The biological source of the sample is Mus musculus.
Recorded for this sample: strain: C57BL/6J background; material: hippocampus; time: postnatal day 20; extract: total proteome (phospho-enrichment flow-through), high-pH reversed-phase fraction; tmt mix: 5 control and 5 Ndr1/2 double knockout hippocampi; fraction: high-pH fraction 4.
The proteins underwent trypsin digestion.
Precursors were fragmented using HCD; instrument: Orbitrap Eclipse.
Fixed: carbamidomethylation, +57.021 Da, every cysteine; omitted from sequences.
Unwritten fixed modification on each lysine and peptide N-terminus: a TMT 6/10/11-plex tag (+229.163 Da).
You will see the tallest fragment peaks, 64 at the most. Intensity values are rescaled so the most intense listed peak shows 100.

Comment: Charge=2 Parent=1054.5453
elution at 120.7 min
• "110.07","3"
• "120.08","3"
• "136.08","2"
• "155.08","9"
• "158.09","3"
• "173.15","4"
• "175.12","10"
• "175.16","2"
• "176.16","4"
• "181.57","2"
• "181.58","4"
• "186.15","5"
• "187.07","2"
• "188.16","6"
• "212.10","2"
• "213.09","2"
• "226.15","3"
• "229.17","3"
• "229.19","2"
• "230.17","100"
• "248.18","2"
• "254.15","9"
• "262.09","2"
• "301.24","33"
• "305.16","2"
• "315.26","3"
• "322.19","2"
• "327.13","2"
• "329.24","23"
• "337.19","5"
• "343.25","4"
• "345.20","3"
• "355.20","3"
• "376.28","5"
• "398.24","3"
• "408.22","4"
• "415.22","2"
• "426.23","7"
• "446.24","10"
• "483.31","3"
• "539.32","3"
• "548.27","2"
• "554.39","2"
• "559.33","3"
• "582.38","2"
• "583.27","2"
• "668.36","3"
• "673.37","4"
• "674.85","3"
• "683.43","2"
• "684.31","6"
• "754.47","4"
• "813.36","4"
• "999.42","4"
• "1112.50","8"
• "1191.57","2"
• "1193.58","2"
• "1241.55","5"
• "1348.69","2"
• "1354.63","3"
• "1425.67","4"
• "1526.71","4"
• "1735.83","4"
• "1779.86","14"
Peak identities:
m/z 175.12: y1
m/z 322.19: y2
m/z 583.27: y4
m/z 684.31: y5
m/z 813.36: y6
m/z 999.42: y8
m/z 1112.50: y9
m/z 1241.55: y10
m/z 1354.63: y11
m/z 1425.67: y12
m/z 1526.71: y13
m/z 1779.86: y16
m/z 329.24: b1
m/z 483.31: b3
m/z 582.38: b4
m/z 683.43: b5
m/z 754.47: b6
m/z 158.09: y1-NH3
m/z 305.16: y2-NH3
m/z 301.24: a1
m/z 554.39: a4
m/z 254.15: int. PGV
m/z 355.20: int. PGVT
m/z 415.22: int. TAIE
m/z 426.23: int. PGVTA
m/z 539.32: int. PGVTAI
m/z 120.08: imm(F)
m/z 230.17: cleaved tag
Proposed peptide: VPGVTAIELGEETCTFR
How sure: 99%
Modifications: only the fixed ones
Formula: C89[13C]4H151N22[15N]O30S
Monoisotopic mass: 2107.0822 Da
Share of listed intensity explained: 68%
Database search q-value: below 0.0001
Source protein: RNA-binding protein FXR2 (Fxr2, Q9WVR4)
Residues: 257-273
Species: Mus musculus
Observed mass: 2107.076 Da